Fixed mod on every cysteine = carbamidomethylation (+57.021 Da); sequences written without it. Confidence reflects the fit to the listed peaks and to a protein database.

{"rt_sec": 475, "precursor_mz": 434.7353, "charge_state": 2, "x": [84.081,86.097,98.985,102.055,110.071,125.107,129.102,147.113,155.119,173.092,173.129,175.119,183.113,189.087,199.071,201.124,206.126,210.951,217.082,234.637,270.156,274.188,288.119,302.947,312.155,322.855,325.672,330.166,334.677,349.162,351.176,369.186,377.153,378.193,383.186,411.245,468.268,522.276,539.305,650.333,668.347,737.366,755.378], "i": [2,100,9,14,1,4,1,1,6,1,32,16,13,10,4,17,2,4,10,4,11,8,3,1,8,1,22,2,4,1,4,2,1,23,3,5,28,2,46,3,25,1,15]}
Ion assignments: 86.097 [imm. L/I], 102.055 [imm. E], 110.071 [imm. H], 173.129 [a2], 175.119 [y1], 183.113 [b2-H2O], 189.087 [internal SE-CO], 199.071 [internal SE-H2O], 201.124 [b2], 217.082 [internal SE], 234.637 [y4++], 270.156 [y5++], 274.188 [y2], 288.119 [internal SEA], 312.155 [b3-H2O], 325.672 [y6-H2O++], 330.166 [b3], 334.677 [y6++], 369.186 [y7-H2O++], 378.193 [y7++], 411.245 [y3], 468.268 [y4], 522.276 [y5-NH3], 539.305 [y5], 650.333 [y6-H2O], 668.347 [y6], 737.366 [y7-H2O], 755.378 [y7]
Interpretation: LSEAGHVR (prob. 99%)
Modified residues: none
Explained intensity: 91%
Bond coverage: 7 of 7
Species: Frankia alni
Order taken from the database: none

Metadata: Source species: Frankia alni ACN14a. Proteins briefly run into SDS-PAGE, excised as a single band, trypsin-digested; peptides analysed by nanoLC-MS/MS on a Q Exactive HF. Sample details: strain: ACN14a. Digest: trypsin.